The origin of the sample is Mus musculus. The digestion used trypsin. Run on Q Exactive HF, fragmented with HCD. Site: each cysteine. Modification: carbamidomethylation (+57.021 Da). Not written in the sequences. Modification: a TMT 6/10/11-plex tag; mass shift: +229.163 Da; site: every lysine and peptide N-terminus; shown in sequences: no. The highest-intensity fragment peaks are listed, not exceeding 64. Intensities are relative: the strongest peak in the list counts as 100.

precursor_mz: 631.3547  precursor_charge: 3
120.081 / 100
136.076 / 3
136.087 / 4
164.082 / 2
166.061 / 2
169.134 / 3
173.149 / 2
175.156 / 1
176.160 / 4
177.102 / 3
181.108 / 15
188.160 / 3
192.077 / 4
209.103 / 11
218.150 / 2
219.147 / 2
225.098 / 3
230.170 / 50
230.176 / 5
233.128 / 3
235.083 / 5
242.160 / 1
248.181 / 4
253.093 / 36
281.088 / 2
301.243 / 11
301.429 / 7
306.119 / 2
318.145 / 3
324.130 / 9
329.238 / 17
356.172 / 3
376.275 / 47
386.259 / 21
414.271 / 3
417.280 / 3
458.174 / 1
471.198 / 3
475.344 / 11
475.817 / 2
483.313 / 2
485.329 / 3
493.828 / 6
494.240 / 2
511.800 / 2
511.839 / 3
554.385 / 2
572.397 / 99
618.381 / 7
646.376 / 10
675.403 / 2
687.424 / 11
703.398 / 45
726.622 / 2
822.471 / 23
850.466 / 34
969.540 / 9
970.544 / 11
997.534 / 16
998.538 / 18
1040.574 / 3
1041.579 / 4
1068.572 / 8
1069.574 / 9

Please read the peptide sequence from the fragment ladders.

The precursor's neutral mass is 1891.042 Da, given m/z 631.3547 and charge 3+.

Starting from water plus a proton (19.018), the y series reads from the C-terminus:
y1 376.275: +357.257 = K(+229.16)
y2 475.344: +99.069 = V
y3 572.397: +97.053 = P
y4 687.424: +115.027 = D
From the last y ion to the intact peptide (MH+): 1204.63 = a gap of unknown composition

For the b series, read from the N-terminus and start from a proton (1.007):
b1 329.238: +328.231 = V with the terminal +229.16
b2 386.259: +57.021 = G
b3 483.313: +97.054 = P
b4 646.376: +163.063 = Y
b5 703.398: +57.022 = G
b6 850.466: +147.068 = F
b7 997.534: +147.068 = F
b8 1068.572: +71.038 = A

Across the two ladders, b 1068.572 to the complement of y 687.424: 137.06 = H

Match = VGPYGFFAHDPVK, mass (calc.) = 1891.040 Da.

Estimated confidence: almost certain, 99%
Identified fragments:
376.275 y1
475.344 y2
572.397 y3
687.424 y4
329.238 b1
386.259 b2
483.313 b3
646.376 b4
703.398 b5
850.466 b6
997.534 b7
1068.572 b8
554.385 y3-H2O
301.243 a1
618.381 a4
675.403 a5
822.471 a6
969.540 a7
1040.574 a8
181.108 int. AH-CO
209.103 int. AH
225.098 int. HD-CO
253.093 int. HD
318.145 int. GPY
324.130 int. AHD
356.172 int. FAH
471.198 int. FAHD
120.081 imm F
136.076 imm Y
230.170 tag ion
970.544 a7 M+1
998.538 b7 M+1
1041.579 a8 M+1
1069.574 b8 M+1